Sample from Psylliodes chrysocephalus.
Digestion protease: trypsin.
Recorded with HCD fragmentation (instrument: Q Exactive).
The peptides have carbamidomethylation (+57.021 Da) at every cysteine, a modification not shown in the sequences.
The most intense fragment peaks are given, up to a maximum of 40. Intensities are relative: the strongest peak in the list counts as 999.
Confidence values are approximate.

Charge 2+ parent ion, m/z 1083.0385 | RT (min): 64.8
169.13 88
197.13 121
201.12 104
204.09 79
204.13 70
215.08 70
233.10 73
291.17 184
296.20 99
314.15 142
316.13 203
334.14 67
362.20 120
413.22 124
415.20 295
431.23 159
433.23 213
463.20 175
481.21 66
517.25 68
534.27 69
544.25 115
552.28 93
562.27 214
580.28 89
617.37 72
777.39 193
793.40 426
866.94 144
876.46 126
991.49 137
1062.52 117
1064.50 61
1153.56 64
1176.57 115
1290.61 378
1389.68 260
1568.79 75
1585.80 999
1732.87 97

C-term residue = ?
That is lysine (K).

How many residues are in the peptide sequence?
The peptide has 21 residues.

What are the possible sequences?
VTMTFPVVNNADVCAIAASGK
P(correct): 0.99
Other possibilities: none close

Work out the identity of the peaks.
ion	m/z
y2	204.13
y3	291.17
y4	362.20
y8	777.39
y9	876.46
y10	991.49
y11	1062.52
y12	1176.57
y13	1290.61
y14	1389.68
y16	1585.80
y16(2+)	793.40
y17(2+)	866.94
b2	201.12
b5	580.28
y16-17	1568.79
b3-18	314.15
b4-18	415.20
b5-18	562.27
a5	552.28
internal PV-28	169.13
internal PV	197.13
internal TM-18	215.08
internal TM	233.10
internal PVV	296.20
internal TMT-18	316.13
internal TMT	334.14
internal TMTF	481.21

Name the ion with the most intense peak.
What appears at m/z 1585.80 is y16, namely the last 16 residues (PVVNNADVCAIAASGK), charge 1+.

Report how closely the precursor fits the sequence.
m/z calculated: 1083.0401. Resulting error: -1.5 ppm.

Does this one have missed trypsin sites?
None.